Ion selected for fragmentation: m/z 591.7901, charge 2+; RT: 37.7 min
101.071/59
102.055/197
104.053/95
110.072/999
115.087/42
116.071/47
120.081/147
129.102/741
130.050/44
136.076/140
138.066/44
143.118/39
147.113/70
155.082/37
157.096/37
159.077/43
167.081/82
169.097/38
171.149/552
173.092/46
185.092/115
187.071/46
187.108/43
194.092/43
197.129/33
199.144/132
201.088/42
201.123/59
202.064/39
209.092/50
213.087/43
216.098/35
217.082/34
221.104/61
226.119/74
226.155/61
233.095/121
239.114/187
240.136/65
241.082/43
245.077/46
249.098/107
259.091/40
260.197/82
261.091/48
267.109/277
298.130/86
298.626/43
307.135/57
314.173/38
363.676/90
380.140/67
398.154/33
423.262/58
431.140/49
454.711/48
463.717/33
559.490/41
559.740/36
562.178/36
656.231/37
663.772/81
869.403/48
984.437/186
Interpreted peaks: y(1) 147.113, y(2) 260.197, y(3) 423.262, y(7) 869.403, y(8) 984.437, b(2) 199.144, b(3) 314.173, y(1)-H2O 129.102, a(2) 171.149, int. DADE 431.140, imm. E 102.055, imm. M 104.053, imm. Y 136.076
Candidate: VVDADEMYLK (confidence 0.99)
Modifications: none | Formula: C52H83N11O18S | Matched intensity: 37% | Cleavages seen: 5 of 9 | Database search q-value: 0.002 | Measured neutral mass: 1181.566 Da | Order taken from the database: A4-M7

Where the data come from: This sample is of Siniperca chuatsi origin. Experimental condition: material: fermented fish (Chouguiyu); treatment: spontaneous fermentation; time: 8 days fermentation; extract: peptide extract (0.01 M HCl, ethanol deproteinised). The peptides were not produced by a protease digestion step. For these measurements the instrument was Q Exactive HF and fragmentation was done by HCD.